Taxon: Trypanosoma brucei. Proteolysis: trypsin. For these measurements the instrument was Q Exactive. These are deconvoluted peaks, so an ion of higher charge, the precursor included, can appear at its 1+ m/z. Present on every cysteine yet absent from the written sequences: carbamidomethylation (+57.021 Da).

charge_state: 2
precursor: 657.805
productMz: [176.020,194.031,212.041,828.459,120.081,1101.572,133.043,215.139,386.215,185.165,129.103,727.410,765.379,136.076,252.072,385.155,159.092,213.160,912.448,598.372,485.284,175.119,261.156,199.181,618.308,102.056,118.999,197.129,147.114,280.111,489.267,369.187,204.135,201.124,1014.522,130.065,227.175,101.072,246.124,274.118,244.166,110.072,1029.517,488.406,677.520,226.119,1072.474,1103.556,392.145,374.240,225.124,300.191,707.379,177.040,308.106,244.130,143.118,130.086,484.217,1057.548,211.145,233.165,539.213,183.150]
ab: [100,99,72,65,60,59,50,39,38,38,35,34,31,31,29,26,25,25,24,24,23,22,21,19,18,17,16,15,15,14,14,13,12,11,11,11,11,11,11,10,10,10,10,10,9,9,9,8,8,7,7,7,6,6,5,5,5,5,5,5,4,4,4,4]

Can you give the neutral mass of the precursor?
1313.595 Da, obtained as 2 × (m/z − 1.00728).

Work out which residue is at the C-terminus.
Residue: lysine (K).

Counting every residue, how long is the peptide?
The peptide has 10 residues.

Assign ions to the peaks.
* 147.114 = y1 +K
* 261.156 = y2 +N
* 374.240 = y3 +I
* 489.267 = y4 +D
* 618.308 = y5 +E
* 765.379 = y6 +F
* 912.448 = y7 +F
* 1072.474 = y8 +C
* 129.103 = y1-H2O
* 130.086 = y1-NH3
* 244.130 = y2-NH3
* 225.124 = b2-H2O
* 385.155 = b3-H2O
* 102.056 = a1
* 215.139 = a2
* 392.145 = int. FED
* 539.213 = int. FFED
* 120.081 = Imm-F
* 133.043 = Imm-C(cam)

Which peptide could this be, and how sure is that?
ELCFFEDINK
Match probability: 99%

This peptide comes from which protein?
Cytosolic coat protein, putative (Tb11.01.6880, Q381R2), residues 51 to 60.

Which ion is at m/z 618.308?
The peak at m/z 618.308 comes from y5, that is, the last 5 residues (EDINK), charge 1+.